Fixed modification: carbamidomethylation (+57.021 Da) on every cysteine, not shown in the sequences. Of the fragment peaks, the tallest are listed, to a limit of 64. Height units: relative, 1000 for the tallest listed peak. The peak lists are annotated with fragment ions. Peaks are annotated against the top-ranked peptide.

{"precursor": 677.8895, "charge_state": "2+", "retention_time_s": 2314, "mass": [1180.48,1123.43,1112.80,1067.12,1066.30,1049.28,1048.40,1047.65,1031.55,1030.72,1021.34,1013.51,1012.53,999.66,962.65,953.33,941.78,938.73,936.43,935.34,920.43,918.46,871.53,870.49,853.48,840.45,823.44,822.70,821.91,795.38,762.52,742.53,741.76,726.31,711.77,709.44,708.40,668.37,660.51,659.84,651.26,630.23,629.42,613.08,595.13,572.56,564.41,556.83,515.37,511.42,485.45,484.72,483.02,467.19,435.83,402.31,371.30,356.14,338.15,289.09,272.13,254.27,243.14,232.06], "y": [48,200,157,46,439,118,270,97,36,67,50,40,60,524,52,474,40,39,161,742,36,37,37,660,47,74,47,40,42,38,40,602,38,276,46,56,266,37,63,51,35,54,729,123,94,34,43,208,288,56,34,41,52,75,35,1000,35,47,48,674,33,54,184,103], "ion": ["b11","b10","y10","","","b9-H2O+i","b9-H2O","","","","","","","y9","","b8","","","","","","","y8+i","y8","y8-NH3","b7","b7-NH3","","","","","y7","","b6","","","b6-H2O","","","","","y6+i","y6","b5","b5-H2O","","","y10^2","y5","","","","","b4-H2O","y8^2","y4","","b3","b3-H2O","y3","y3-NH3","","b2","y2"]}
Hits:
1) ELLEQLNIIGGR (99%)
PTMs: none
Molecular formula: C59H103N17O19
Mass error: +2.1 ppm
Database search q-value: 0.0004
Source protein: Argininosuccinate synthase (argG, A0A1F2PKQ5)
Species: Acetobacterium wieringae
Residues whose order the peaks leave open: E1-L2

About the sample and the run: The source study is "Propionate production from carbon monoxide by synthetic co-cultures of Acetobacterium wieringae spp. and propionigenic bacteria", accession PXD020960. The study covers Acetobacterium wieringae and Anaerotignum neopropionicum DSM 3847. Cell pellets lysed in SDS buffer with sonication; 60 µg protein run shortly on SDS-PAGE, lane cut into four slices, reduced, alkylated, in-gel trypsin digested, C18 cleanup; nanoLC C18 reversed phase, LTQ-Orbitrap XL positive mode, data-dependent CID MS/MS, label-free quantitation. Experimental condition: strain: Acetobacterium wieringae strain JM + Anaerotignum neopropionicum DSM 3847; material: cell pellet; treatment: carbon monoxide with 20 mM acetate; medium: basal medium with 1 mM formate, 0.1 g/L yeast extract, 20 mM acetate, CO/N2/CO2 (50:30:20) headspace; time: day 4; extract: SDS lysate, in-gel trypsin digest; fraction: gel slice 2. Protein digestion was performed with trypsin. Fragmentation was done with CID. Fragment m/z values are accurate only to about 0.5.